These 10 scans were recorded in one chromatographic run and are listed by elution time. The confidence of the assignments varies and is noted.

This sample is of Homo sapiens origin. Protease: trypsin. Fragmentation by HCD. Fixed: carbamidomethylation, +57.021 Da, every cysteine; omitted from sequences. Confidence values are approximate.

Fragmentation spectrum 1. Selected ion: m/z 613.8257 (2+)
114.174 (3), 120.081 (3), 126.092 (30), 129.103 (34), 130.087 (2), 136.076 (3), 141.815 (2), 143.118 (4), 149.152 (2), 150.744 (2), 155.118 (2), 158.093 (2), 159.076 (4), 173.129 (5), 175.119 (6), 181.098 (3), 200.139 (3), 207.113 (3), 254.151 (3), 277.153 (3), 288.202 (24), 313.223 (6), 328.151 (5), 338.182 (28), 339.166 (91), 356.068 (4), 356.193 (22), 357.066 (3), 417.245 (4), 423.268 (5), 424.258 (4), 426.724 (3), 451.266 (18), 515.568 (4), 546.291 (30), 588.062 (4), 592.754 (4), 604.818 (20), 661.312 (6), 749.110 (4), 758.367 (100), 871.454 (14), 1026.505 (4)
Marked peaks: y1 at 175.12, y2 at 288.20, y3 at 417.25, y4 at 546.29, y5 at 661.31, y6 at 758.37, y7 at 871.45, b3 at 356.19, y1-NH3 at 158.09, b3-H2O at 338.18, b3-NH3 at 339.17, b4-H2O at 451.27, prec-H2O++ at 604.82
Leading candidate: [Acetyl]-QGKIPDEELR
Probability: 98%

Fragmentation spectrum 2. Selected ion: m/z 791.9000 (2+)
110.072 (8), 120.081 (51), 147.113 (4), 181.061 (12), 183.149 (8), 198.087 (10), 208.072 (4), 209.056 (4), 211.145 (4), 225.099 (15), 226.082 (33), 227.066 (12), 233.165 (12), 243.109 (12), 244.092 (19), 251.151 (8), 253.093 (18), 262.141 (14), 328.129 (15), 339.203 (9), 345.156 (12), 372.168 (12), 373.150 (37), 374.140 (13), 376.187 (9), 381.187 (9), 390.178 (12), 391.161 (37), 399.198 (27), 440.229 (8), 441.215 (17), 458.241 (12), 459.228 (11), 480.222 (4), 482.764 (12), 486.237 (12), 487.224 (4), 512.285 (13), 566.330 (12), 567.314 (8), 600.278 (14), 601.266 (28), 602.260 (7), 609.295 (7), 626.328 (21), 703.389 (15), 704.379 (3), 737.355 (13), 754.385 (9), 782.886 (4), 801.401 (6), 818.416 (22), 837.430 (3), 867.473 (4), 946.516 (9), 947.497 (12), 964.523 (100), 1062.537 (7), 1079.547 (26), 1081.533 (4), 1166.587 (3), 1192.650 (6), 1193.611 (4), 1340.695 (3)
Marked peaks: y1 at 147.11, y2 at 262.14, y3 at 399.20, y4 at 512.29, y5 at 626.33, y6 at 754.39, y7 at 867.47, y8 at 964.52, y8++ at 482.76, y9 at 1079.55, b2 at 244.09, b3 at 391.16, y3-H2O at 381.19, y5-NH3 at 609.30, y6-NH3 at 737.36, y8-H2O at 946.52, y8-NH3 at 947.50, y9-NH3 at 1062.54, b2-H2O at 226.08, b2-NH3 at 227.07, b3-H2O at 373.15, b3-NH3 at 374.14, b4-H2O at 486.24, b4-NH3 at 487.22, b5-H2O at 601.27, b10-H2O at 1166.59, prec-H2O++ at 782.89, int. PL-CO at 183.15, int. PL at 211.15, int. HD-CO at 225.10, int. QN at 243.11, int. LH at 251.15, int. HD at 253.09, int. PLQ at 339.20, int. N[Deamidated]FI at 376.19, int. NLHD at 480.22, int. PLQNL at 566.33, int. PLQNLH at 703.39, imm H at 110.07, imm F at 120.08
Leading candidate: QN[Deamidated]FIDPLQNLHDK
Probability: 50%
Alternative assignments: Q[Deamidated]NFIDPLQNLHDK, probability 30%; QNFIDPLQNLHDK via the M+1 peak, probability 15%

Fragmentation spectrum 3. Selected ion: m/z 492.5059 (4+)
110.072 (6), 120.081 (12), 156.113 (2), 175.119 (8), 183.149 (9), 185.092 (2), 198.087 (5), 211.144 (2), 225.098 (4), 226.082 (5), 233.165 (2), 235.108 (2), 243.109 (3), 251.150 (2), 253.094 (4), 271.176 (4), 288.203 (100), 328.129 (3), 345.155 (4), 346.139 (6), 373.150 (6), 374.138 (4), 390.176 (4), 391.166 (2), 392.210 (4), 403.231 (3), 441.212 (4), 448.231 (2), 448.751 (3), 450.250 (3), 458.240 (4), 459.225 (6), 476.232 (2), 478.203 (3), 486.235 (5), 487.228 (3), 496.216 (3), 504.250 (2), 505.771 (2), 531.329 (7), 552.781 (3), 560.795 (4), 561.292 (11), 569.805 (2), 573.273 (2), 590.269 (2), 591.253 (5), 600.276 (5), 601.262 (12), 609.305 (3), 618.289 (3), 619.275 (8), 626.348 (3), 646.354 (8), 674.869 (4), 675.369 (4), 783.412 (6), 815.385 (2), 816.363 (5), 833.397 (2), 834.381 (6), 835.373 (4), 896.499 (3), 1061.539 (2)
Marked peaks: y1 at 175.12, y2 at 288.20, y3 at 403.23, y4 at 531.33, y5 at 646.35, y6 at 783.41, y6++ at 392.21, y7 at 896.50, y7++ at 448.75, y8++ at 505.77, y9++ at 569.81, y10++ at 626.35, y11++ at 674.87, y11+++ at 450.25, b3 at 391.17, b4 at 504.25, b5 at 619.28, y2-NH3 at 271.18, y9-H2O++ at 560.80, y9-NH3++ at 561.29, b2-H2O at 226.08, b3-H2O at 373.15, b3-NH3 at 374.14, b4-H2O at 486.24, b4-NH3 at 487.23, b5-H2O at 601.26, int. PL-CO at 183.15, int. PL at 211.14, int. HD-CO at 225.10, int. QN at 243.11, int. LH at 251.15, int. HD at 253.09, int. HDKD at 496.22, imm H at 110.07, imm F at 120.08, y11++ isotope at 675.37
Leading candidate: QN[Deamidated]FIDPLQNLHDKDLR
Probability: 45%
Alternative assignments: Q[Deamidated]NFIDPLQNLHDKDLR, probability 35%; QNFIDPLQ[Deamidated]NLHDKDLR, probability 10%; QNFIDPLQNLHDKDLR via the M+1 peak, probability 10%

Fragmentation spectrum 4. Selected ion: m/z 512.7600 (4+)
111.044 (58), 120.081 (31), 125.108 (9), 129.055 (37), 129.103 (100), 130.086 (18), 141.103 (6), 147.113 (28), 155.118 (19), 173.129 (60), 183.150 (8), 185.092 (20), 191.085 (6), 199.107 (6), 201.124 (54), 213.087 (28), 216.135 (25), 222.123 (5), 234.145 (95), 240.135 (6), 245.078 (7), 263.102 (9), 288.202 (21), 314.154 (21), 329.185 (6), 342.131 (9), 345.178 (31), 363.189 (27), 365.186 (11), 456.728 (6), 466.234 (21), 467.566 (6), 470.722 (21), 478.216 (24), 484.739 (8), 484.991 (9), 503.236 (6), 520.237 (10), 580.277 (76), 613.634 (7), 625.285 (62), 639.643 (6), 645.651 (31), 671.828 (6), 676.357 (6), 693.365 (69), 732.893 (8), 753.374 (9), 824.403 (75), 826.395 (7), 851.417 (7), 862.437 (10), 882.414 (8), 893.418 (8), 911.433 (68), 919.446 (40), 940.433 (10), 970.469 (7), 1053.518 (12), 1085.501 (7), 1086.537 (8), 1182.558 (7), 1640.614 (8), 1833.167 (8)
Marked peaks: y1 at 147.11, y2 at 234.15, y3 at 363.19, y4 at 478.22, y5 at 625.29, y6 at 753.37, y12++ at 732.89, y15++ at 919.45, y16+++ at 645.65, b9 at 1053.52, y1-H2O at 129.10, y1-NH3 at 130.09, y2-H2O at 216.14, y3-H2O at 345.18, a2 at 183.15, int. PDE at 342.13, imm F at 120.08
Leading candidate: IPDEELRQ[Deamidated]ALEKFDESK
Probability: 99%

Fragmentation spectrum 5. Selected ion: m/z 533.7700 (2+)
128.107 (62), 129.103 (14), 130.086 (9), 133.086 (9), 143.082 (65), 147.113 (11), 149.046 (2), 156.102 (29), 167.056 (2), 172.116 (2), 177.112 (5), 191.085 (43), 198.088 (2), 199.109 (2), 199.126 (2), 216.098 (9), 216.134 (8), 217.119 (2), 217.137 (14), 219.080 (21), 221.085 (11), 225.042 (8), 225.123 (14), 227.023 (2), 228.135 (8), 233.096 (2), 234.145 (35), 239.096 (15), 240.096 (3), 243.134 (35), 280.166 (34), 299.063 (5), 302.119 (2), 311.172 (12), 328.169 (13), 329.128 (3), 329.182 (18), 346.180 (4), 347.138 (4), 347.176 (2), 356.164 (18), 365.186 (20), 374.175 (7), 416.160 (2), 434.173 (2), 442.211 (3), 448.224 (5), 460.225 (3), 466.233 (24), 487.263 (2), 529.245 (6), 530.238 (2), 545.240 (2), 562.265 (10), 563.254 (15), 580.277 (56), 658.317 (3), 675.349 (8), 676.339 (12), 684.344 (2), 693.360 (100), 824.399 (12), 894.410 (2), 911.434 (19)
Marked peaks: y1 at 147.11, y2 at 234.15, y3 at 365.19, y4 at 466.23, y5 at 580.28, y6 at 693.36, y7 at 824.40, y8 at 911.43, b1 at 156.10, b2 at 243.13, b3 at 374.18, b4 at 487.26, y1-H2O at 129.10, y1-NH3 at 130.09, y2-H2O at 216.13, y2-NH3 at 217.12, y3-H2O at 347.18, y4-H2O at 448.22, y5-H2O at 562.27, y5-NH3 at 563.25, y6-H2O at 675.35, y6-NH3 at 676.34, y8-NH3 at 894.41, b2-H2O at 225.12, b3-H2O at 356.16, b6-H2O at 684.34, a1 at 128.11, a3 at 346.18, int. SM-CO at 191.09, int. NT-H2O at 198.09, int. NT at 216.10, int. SM at 219.08, int. IN at 228.14, int. TM at 233.10, int. INT-H2O at 311.17, int. NTM-H2O at 329.13, int. INT at 329.18, int. NTM at 347.14, int. NTMS at 434.17, int. MINT at 460.23
Leading candidate: [Acetyl]-LSMINTMSK
Probability: 99%

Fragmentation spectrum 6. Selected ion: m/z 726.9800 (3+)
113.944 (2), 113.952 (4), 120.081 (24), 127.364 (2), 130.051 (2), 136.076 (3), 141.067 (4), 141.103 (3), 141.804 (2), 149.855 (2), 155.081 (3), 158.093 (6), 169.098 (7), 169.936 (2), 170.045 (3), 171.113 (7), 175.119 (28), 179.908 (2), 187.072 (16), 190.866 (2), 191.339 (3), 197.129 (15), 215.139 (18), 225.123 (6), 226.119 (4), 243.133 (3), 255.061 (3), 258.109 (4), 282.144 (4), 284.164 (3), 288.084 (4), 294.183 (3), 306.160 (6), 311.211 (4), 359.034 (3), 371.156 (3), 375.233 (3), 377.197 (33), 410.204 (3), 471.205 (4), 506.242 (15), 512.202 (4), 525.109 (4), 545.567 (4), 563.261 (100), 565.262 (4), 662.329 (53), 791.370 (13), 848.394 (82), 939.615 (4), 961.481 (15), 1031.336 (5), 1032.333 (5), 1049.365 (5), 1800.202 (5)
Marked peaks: y1 at 175.12, y2 at 306.16, y3 at 377.20, y4 at 506.24, y5 at 563.26, y6 at 662.33, y7 at 791.37, y8 at 848.39, y9 at 961.48, y1-NH3 at 158.09, int. PA-CO at 141.10, int. GP at 155.08, int. PA at 169.10, int. LG at 171.11, int. GE at 187.07, int. GPA at 226.12, int. GEA at 258.11, int. GDD at 288.08, imm F at 120.08
Leading candidate: [Acetyl]-ELGDDCNFGPALGEVGEAMR
Probability: 90%

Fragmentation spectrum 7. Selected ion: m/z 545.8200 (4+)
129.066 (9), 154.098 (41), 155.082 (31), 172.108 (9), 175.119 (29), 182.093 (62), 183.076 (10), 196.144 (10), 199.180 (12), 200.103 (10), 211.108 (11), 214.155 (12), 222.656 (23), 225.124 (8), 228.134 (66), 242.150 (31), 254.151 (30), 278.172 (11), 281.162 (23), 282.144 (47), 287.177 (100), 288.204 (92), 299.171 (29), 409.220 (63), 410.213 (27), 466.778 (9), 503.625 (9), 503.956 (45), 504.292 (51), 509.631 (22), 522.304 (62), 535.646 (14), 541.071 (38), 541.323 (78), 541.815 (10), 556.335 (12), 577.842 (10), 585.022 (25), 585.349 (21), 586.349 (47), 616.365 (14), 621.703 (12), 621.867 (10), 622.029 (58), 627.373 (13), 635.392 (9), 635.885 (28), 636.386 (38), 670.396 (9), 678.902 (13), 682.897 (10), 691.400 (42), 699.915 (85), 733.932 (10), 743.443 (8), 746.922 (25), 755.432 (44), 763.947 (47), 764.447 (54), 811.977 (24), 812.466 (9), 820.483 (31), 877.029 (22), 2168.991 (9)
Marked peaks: y1 at 175.12, y2 at 288.20, y3++ at 222.66, y4++ at 287.18, y9++ at 586.35, y10++ at 635.89, y11++ at 699.92, y12++ at 763.95, y12+++ at 509.63, y13++ at 820.48, y14++ at 877.03, y14+++ at 585.02, b2 at 200.10, b3 at 299.17, y4-H2O++ at 278.17, y9-NH3++ at 577.84, y10-NH3++ at 627.37, y11-NH3++ at 691.40, y12-NH3++ at 755.43, y13-NH3++ at 811.98, b2-H2O at 182.09, b2-NH3 at 183.08, b3-H2O at 281.16, b3-NH3 at 282.14, b4-H2O at 409.22, b5-H2O at 522.30, b6-H2O at 635.39, a2 at 172.11, prec-H2O++++ at 541.07, prec-NH3++++ at 541.32, int. QI-CO at 214.16, int. VQ at 228.13, int. QI at 242.15, y10++ isotope at 636.39, y12++ isotope at 764.45
Leading candidate: QAVQILQQVTVRLEERIR via the M+1 peak
Probability: 90%

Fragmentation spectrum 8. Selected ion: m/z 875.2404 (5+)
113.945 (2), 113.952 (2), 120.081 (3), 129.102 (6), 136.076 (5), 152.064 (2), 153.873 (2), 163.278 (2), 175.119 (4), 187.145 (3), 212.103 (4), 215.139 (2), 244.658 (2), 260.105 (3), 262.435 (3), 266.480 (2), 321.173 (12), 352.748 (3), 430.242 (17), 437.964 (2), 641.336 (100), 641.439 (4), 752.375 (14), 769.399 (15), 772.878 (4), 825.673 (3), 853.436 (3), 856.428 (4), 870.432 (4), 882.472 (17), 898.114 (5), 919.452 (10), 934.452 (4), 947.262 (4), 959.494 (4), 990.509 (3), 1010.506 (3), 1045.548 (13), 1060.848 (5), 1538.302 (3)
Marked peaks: y1 at 175.12, y4 at 430.24, y6 at 641.34, y6++ at 321.17, y7 at 769.40, y8 at 882.47, y9 at 1045.55, b15++ at 919.45, y7-NH3 at 752.38, int. TI-CO at 187.15, int. PN at 212.10, int. TI at 215.14, imm F at 120.08, imm Y at 136.08
Leading candidate: LDDDFKEM[Oxidation]ERKVDVTSRAVMEIMTKTIEYLQPNPASR
Probability: 25%
Alternative assignments: LDDDFKEMERKVDVTSRAVM[Oxidation]EIMTKTIEYLQPNPASR, probability 20%; LDDDFKEMERKVDVTSRAVMEIM[Oxidation]TKTIEYLQPNPASR, probability 15%; something else, probability 40%
The peaks do not settle the modification site.

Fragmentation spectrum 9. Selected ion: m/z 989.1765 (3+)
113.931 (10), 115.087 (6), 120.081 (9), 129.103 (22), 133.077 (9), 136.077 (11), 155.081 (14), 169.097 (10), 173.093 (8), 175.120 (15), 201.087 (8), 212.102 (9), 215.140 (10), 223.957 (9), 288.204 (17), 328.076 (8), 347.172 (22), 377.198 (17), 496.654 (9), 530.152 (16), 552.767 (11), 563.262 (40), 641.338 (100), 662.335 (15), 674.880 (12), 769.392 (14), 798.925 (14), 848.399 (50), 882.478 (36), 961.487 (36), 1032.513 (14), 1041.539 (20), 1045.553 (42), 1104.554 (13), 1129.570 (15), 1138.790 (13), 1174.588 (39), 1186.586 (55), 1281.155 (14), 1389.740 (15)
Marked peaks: y1 at 175.12, y6 at 641.34, y7 at 769.39, y8 at 882.48, y9 at 1045.55, y10 at 1174.59, b10 at 1104.55, b10++ at 552.77, imm Y at 136.08
Leading candidate: VDVTSRAVM[Oxidation]EIMTKTIEYLQPNPASR
Probability: 85%
Alternative assignments: something else, probability 15%

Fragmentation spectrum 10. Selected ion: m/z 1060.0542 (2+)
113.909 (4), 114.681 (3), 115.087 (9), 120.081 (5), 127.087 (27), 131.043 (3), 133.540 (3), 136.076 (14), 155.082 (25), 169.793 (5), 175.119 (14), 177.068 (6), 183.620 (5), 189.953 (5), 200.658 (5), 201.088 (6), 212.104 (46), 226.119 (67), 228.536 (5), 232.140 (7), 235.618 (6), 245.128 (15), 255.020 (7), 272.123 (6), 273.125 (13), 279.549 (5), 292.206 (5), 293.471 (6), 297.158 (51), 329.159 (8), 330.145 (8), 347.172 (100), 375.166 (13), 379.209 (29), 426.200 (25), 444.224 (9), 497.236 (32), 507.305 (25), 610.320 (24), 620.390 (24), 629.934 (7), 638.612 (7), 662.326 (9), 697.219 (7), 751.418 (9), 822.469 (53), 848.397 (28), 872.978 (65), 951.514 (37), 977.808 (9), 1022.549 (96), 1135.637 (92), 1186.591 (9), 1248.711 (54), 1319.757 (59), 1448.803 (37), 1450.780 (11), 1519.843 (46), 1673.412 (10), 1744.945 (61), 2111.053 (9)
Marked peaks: y1 at 175.12, y2 at 232.14, y3 at 379.21, y4 at 507.31, y5 at 620.39, y7 at 822.47, y8 at 951.51, y9 at 1022.55, y10 at 1135.64, y11 at 1248.71, y12 at 1319.76, y13 at 1448.80, y14 at 1519.84, y16 at 1744.95, y16++ at 872.98, b2 at 155.08, b3 at 212.10, b4 at 375.17, a2 at 127.09, a4 at 347.17, int. AE at 201.09, int. PQ at 226.12, int. AEA at 272.12, int. PQA at 297.16, int. PQAE at 426.20, int. PQAEA at 497.24, int. PQAEAL at 610.32, imm F at 120.08, imm Y at 136.08
Leading candidate: GPGYPQAEALLAEAMLKFGR
Probability: 99%